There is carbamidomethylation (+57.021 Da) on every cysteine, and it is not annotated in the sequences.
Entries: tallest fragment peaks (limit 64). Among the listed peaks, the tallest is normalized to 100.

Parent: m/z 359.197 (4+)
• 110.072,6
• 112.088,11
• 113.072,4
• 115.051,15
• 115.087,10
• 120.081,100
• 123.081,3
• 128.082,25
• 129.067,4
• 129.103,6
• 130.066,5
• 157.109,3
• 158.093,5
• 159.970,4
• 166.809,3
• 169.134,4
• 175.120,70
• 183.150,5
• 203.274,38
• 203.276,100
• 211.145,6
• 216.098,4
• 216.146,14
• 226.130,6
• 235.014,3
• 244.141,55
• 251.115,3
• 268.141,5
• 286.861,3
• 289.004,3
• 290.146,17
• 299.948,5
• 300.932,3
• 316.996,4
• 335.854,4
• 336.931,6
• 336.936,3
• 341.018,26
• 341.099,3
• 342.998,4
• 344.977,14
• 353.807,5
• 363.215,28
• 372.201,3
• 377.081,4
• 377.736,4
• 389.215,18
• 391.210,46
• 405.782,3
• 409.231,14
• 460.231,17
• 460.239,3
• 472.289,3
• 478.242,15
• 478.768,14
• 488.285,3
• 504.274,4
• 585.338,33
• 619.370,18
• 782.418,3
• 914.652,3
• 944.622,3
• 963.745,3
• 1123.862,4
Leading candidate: RSFSSQRPVVDR
Conf.: very strong
Modified residues: none
Chemical formula: C60H100N22O19
Explained intensity: 54%
Cleavages seen: 8 of 11
Protein's organism: Homo sapiens
Order not fixed by the main ion series: R1-S2, S5-R7
Interpreted peaks:
112.09 immonium R-NH3
120.08 immonium F
157.11 y(1)-H2O
158.09 y(1)-NH3
175.12 y(1)
216.10 internal SQ
216.15 a(2)
226.13 b(2)-H2O
244.14 b(2)
290.15 y(2)
363.22 a(3)
372.20 internal SQR
389.22 y(3)
391.21 b(3)
460.23 b(4)-H2O
478.24 b(4)
478.77 y(8)^2
488.29 y(4)
585.34 y(5)

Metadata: Biological source: Homo sapiens. Conditions of this sample: strain: U2OS; material: cells; method: Q Exactive HF; fraction: F5. The digest was prepared with trypsin. The peptide ions were fragmented by HCD.